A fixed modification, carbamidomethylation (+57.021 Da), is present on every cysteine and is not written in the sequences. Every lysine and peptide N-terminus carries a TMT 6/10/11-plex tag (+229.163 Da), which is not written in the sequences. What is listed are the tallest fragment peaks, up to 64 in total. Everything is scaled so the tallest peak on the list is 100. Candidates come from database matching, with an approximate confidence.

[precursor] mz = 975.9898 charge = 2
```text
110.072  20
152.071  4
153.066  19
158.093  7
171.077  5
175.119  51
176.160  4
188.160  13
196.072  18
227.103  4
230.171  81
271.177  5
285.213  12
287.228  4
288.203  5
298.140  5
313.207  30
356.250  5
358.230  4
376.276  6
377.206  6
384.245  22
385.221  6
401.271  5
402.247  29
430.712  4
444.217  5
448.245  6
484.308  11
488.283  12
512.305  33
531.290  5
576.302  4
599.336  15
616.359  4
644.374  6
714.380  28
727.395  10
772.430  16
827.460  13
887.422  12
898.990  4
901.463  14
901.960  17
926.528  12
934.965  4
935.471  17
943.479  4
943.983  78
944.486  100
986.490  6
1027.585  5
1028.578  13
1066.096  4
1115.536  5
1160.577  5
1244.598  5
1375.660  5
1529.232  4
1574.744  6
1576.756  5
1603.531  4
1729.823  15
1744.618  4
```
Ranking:
  M[Oxidation]AQSQCVEQLENLR - high
PTMs: oxidation on M1
Precursor error: +7.6 ppm
Bonds covered: 10 of 13
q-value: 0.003
From protein: MAP3K7 C-terminal-like protein (Map3k7cl, P58500)
Location: 119-132
Order not fixed by the main ion series: S4-Q5, C6-E8
Fragment assignments:
```text
110.072  20 <n/a>
152.071  4 <n/a>
153.066  19 <n/a>
158.093  7 <y1-NH3>
171.077  5 <n/a>
175.119  51 <y1>
176.160  4 <n/a>
188.160  13 <n/a>
196.072  18 <n/a>
227.103  4 <n/a>
230.171  81 <intact tag>
271.177  5 <y2-NH3>
285.213  12 <n/a>
287.228  4 <n/a>
288.203  5 <y2>
298.140  5 <n/a>
313.207  30 <n/a>
356.250  5 <n/a>
358.230  4 <n/a>
376.276  6 <n/a>
377.206  6 <b1>
384.245  22 <b2-CH4SO>
385.221  6 <y3-NH3>
401.271  5 <n/a>
402.247  29 <y3>
430.712  4 <n/a>
444.217  5 <n/a>
448.245  6 <b2>
484.308  11 <n/a>
488.283  12 <n/a>
512.305  33 <b3-CH4SO>
531.290  5 <y4>
576.302  4 <b3>
599.336  15 <b4-CH4SO>
616.359  4 <n/a>
644.374  6 <y5>
714.380  28 <n/a>
727.395  10 <b5-CH4SO>
772.430  16 <y6>
827.460  13 <n/a>
887.422  12 <b6-CH4SO>
898.990  4 <n/a>
901.463  14 <n/a>
901.960  17 <n/a>
926.528  12 <n/a>
934.965  4 <n/a>
935.471  17 <n/a>
943.479  4 <n/a>
943.983  78 <precursor-CH4SO++>
944.486  100 <precursor-CH4SO++ isotope>
986.490  6 <b7-CH4SO>
1027.585  5 <n/a>
1028.578  13 <n/a>
1066.096  4 <n/a>
1115.536  5 <b8-CH4SO>
1160.577  5 <y9>
1244.598  5 <n/a>
1375.660  5 <y11>
1529.232  4 <n/a>
1574.744  6 <n/a>
1576.756  5 <n/a>
1603.531  4 <n/a>
1729.823  15 <n/a>
1744.618  4 <n/a>
```

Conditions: Source organism: Mus musculus. Sample conditions: strain: C57BL/6 background; material: tibialis anterior muscle; health: mixed: healthy and Duchenne muscular dystrophy models; time: 80 weeks of age; multiplexed genotypes: wild type, mdx, mdx52 (3 mice each); fraction: IEF fraction 54. Protease: trypsin. Acquisition: HCD on Q Exactive.